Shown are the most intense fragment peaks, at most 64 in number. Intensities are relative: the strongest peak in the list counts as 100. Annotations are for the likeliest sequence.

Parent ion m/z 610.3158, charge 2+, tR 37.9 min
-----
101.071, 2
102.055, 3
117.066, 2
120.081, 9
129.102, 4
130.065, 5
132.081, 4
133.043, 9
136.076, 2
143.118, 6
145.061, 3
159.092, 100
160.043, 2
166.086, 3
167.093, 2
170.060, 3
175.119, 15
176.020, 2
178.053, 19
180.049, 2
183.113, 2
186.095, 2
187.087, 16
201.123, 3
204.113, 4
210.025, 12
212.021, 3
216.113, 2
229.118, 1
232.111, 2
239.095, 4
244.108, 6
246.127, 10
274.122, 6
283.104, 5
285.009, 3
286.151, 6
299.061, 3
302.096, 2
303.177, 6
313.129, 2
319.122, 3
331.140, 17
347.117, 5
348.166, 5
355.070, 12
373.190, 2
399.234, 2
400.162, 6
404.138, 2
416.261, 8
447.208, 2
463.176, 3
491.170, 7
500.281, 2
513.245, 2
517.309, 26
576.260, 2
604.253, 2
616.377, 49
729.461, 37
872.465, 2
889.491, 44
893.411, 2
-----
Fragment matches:
- 101.07: imm. Q
- 117.07: a2
- 133.04: imm. C(cam)
- 145.06: b2
- 159.09: imm. W
- 175.12: y1
- 183.11: VT-H2O internal
- 201.12: VT internal
- 216.11: GW-CO internal
- 244.11: GW internal
- 246.13: C[Carbamidomethyl]I-CO internal
- 274.12: C[Carbamidomethyl]I internal
- 286.15: y2-NH3
- 303.18: y2
- 313.13: b3-H2O
- 319.12: WC[Carbamidomethyl]-CO internal
- 331.14: b3
- 347.12: WC[Carbamidomethyl] internal
- 373.19: C[Carbamidomethyl]IV internal
- 399.23: y3-NH3
- 404.14: GWC[Carbamidomethyl] internal
- 416.26: y3
- 463.18: a4
- 491.17: b4
- 500.28: y4-NH3
- 517.31: y4
- 576.26: a5
- 604.25: b5
- 616.38: y5
- 729.46: y6
- 872.47: y7-NH3
- 889.49: y7
Interpretation: SGWC[Carbamidomethyl]IVTLQR 99%
Theoretical neutral mass: 1218.6179 Da | Precursor mass error: -0.7 ppm | Share of listed intensity explained: 72% | Backbone bonds with an ion: 8 of 9 | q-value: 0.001 | Precursor neutral mass: 1218.617 Da | Order taken from the database: S1-G2

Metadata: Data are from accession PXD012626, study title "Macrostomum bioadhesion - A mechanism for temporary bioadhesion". The sample derives from Macrostomum lignano. Experimental condition: strain: DV1; material: adhesive footprints. Proteolysis: trypsin. MS/MS on Q Exactive, fragmentation by HCD.